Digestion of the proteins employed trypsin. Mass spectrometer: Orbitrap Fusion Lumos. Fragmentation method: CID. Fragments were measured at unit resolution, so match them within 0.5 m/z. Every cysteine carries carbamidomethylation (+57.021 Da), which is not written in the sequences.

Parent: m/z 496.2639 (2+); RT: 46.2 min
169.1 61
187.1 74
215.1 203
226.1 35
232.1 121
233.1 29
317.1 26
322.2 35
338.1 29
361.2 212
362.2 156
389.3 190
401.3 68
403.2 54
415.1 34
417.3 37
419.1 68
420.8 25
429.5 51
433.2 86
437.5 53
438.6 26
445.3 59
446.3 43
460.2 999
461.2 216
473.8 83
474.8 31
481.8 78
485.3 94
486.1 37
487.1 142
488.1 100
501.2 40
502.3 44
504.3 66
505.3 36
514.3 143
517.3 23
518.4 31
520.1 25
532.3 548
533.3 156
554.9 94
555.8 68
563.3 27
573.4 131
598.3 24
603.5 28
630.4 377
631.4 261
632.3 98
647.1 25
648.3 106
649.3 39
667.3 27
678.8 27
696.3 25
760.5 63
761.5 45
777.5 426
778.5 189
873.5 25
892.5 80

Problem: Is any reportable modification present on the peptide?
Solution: No, nothing to report.

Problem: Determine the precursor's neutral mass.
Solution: Using (m/z − 1.00728) × 2, the mass is 990.513 Da.

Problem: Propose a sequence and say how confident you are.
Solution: VDFGIVEGR 99%

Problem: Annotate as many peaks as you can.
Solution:
460.2  y4
532.3  b5
777.5  y7
630.4  y6
631.4  b6
461.2  y4 iso1
361.2  y3
215.1  b2
389.3  y7(2+)
778.5  y7 iso1
533.3  b5 iso1
362.2  b3
514.3  b5-H2O
573.4  y5
232.1  y2
632.3  b6 iso1
892.5  y8
187.1  a2
419.1  b4
401.3  b4-H2O
504.3  a5